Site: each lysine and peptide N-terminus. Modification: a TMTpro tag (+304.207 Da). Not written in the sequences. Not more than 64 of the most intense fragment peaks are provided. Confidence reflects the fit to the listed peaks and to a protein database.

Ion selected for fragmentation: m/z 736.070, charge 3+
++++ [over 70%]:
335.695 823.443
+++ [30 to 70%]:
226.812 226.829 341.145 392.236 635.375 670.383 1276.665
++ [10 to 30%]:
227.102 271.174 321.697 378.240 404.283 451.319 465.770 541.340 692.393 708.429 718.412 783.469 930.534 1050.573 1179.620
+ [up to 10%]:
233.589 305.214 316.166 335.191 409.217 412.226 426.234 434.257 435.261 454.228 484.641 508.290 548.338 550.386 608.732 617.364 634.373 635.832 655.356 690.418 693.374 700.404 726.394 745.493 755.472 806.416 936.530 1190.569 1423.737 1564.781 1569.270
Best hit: VHEIFPENIPAFVSFR
Estimated confidence: very strong, 99%
Alternatives: -
Modified residues: only the fixed ones
Formula: C99[13C]7H157N23[15N]2O26
Calculated monoisotopic mass: 2205.1907 Da
Explained intensity: 63%
Bond coverage: 13 of 15
Protein: Putative amino acid transporter (Bd1771, Q6MM71)
Taxon: Bdellovibrio bacteriovorus
Explained peaks: 409.217 [y(3) +SFR]; 508.290 [y(4) +V]; 655.356 [y(5) +F]; 726.394 [y(6) +A]; 823.443 [y(7) +P]; 412.226 [y(7)²⁺]; 936.530 [y(8) +I]; 1050.573 [y(9) +N]; 1179.620 [y(10) +E]; 1276.665 [y(11) +P]; 1423.737 [y(12) +F]; 404.283 [b(1) +V]; 541.340 [b(2) +H]; 271.174 [b(2)²⁺]; 670.383 [b(3) +E]; 335.695 [b(3)²⁺]; 783.469 [b(4) +I]; 392.236 [b(4)²⁺]; 930.534 [b(5) +F]; 465.770 [b(5)²⁺]; 635.832 [b(8)²⁺ +PEN]; 806.416 [y(7)-NH3]; 755.472 [a(4)]; 227.102 [int PE]; 316.166 [int PAF]; 341.145 [int PEN]; 454.228 [int PENI]; 305.214 [tag ion]

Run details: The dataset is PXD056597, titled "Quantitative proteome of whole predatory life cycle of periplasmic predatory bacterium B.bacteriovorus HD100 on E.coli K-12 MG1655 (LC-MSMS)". In terms of species, the sample is from Bdellovibrio bacteriovorus HD100. Experimental condition: strain: HD100 and K-12 MG1655; material: cell pellet; genotype: wild type; medium: Ca/HEPES buffer. For digestion, trypsin was used. The mass spectrometer used for acquisition was Orbitrap Fusion Lumos.